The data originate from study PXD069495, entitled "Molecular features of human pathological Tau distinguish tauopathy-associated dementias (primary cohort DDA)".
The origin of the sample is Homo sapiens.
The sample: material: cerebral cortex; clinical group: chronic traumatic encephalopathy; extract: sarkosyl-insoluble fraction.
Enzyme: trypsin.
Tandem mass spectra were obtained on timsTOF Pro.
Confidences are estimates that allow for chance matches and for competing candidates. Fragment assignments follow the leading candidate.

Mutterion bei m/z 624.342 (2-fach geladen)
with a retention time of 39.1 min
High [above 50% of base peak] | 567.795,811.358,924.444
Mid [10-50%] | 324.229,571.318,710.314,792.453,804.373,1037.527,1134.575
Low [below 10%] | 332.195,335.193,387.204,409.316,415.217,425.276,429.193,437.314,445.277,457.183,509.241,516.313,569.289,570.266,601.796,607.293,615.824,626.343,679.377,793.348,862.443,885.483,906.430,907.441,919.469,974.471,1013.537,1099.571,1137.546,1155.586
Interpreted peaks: 324.23: b3+ | 335.19: y3+ | 409.32: a4+ | 425.28: PLIT internal | 437.31: b4+ | 509.24: y4+ | 567.80: y10++ | 615.82: parent-NH3++ | 710.31: y6+ | 793.35: y7-H2O+ | 811.36: y7+ | 906.43: y8-H2O+ | 924.44: y8+ | 1037.53: y9+ | 1134.58: y10+
Possible peptides:
#1 IPLITSNC[+71.0371]TSK: very high, 99%
PTMs: propionamide on C8 | Elemental formula: C53H94N14O18S | Calculated mass: 1246.6591 Da | Share of listed intensity explained: 75% | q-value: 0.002 | Source protein: CLIP-associating protein 2 (CLASP2, O75122) | Cleavage: one end was not made by the enzyme | Order not shown by the fragments: S6-N7, T9-K11